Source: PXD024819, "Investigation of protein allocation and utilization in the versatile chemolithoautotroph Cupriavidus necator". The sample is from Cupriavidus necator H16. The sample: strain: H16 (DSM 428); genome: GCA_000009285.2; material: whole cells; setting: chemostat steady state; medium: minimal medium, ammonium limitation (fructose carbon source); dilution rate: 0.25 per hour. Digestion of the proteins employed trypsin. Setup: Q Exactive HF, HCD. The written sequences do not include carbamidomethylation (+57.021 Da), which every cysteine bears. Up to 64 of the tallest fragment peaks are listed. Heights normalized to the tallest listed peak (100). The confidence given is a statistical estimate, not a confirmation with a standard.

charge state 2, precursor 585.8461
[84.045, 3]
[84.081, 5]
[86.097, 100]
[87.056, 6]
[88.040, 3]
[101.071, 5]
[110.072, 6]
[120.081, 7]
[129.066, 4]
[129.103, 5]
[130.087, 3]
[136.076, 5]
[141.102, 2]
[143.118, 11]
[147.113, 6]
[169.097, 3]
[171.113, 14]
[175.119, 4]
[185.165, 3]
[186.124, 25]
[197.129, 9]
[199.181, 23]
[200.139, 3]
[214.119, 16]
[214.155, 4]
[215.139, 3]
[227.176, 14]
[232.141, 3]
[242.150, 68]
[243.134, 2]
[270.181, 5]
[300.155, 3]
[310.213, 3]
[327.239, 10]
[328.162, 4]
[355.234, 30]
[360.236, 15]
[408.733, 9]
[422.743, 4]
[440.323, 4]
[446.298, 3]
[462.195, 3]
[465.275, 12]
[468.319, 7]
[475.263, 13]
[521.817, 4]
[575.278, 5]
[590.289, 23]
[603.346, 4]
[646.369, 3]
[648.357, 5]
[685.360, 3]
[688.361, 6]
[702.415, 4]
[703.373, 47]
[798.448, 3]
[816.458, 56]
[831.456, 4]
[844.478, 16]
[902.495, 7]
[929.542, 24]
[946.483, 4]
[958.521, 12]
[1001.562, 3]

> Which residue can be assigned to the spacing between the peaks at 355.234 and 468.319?
Observed difference: 113.085. Matching residue: leucine or isoleucine (L/I). Residue mass: 113.084.

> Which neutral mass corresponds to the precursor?
Using (m/z − 1.00728) × 2, the mass is 1169.678 Da.

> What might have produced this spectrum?
GAIIILDDGRK (very strong, 99%)

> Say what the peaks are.
86.097 (immonium L/I) | 242.150 (b3) | 816.458 (y7) | 703.373 (y6) | 355.234 (b4) | 929.542 (y8) | 199.181 (internal-II-CO) | 590.289 (y5) | 360.236 (y3) | 227.176 (internal-II) | 475.263 (y4) | 465.275 (y8²⁺) | 327.239 (a4) | 408.733 (y7²⁺) | 468.319 (b5) | 147.113 (y1) | 129.103 (y1-H2O) | 101.071 (a2) | 84.081 (immonium K-NH3) | 521.817 (y9²⁺) | 214.155 (a3) | 440.323 (a5) | 129.066 (b2) | 130.087 (y1-NH3) | 685.360 (y6-H2O) | 798.448 (y7-H2O) | 88.040 (immonium D)

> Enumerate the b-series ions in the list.
b2, b3, b4 and b5.

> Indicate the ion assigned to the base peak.
Assignment for m/z 86.097: immonium L/I, i.e. the immonium ion of leucine or isoleucine.